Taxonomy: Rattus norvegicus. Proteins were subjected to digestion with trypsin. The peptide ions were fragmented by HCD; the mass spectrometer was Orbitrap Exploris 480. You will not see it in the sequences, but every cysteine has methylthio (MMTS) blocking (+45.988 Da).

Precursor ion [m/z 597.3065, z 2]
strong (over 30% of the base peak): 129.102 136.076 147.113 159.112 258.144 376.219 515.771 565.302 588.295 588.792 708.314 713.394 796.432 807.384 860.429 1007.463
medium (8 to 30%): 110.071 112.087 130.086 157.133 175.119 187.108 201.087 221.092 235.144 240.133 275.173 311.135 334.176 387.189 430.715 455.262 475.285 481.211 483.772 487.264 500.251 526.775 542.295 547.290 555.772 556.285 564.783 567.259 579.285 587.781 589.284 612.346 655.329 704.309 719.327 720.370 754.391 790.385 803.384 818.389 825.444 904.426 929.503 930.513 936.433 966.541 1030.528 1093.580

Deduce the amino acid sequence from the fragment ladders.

With a charge of 2+, the precursor at m/z 597.3065 amounts to 1192.598 Da as a neutral molecule.

y series read C-terminus first; origin at water plus a proton (19.018):
y1 147.113: +128.095 = K
y2 275.173: +128.060 = Q
y3 376.219: +101.046 = T
y4 475.285: +99.066 = V
y5 612.346: +137.061 = H
y6 713.394: +101.048 = T
y7 860.429: +147.035 = M(+15.99)
y9 1030.528: +170.099 = maybe A + V, or G + L/I; order not shown
Subtracting the last y ion from MH+: 163.08 = Y

b series, N-terminal residue first, counted from a proton (1.007):
b2 221.092: +220.085 = maybe G + Y; order not shown
b3 334.176: +113.084 = L/I
b4 481.211: +147.035 = M(+15.99)
b? 818.389: +337.178 = a stretch of undetermined residues
Step from the last b ion to MH+ less water: 357.21 = a stretch of undetermined residues

The complement of y 1030.528 lies 57.01 from b 221.092: G

The match is the peptide YGIM[Oxidation]THVTQK. Its calculated mass is 1192.591 Da. The masses do not tell L from I, so that choice is not read from the ladders.

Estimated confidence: 0.99
What each peak is:
m/z 147.11: y1
m/z 275.17: y2
m/z 376.22: y3
m/z 475.29: y4
m/z 612.35: y5
m/z 713.39: y6
m/z 860.43: y7
m/z 430.72: y7²⁺
m/z 487.26: y8²⁺
m/z 1030.53: y9
m/z 515.77: y9²⁺
m/z 221.09: b2
m/z 334.18: b3
m/z 481.21: b4
m/z 818.39: b7
m/z 129.10: y1-H2O
m/z 130.09: y1-NH3
m/z 258.14: y2-NH3
m/z 796.43: y7-CH4SO
m/z 455.26: y8-CH4SO²⁺
m/z 966.54: y9-CH4SO
m/z 483.77: y9-CH4SO²⁺
m/z 754.39: b7-CH4SO
m/z 565.30: parent-CH4SO²⁺
m/z 588.30: parent-H2O²⁺
m/z 588.79: parent-NH3²⁺
m/z 110.07: imm(H)
m/z 136.08: imm(Y)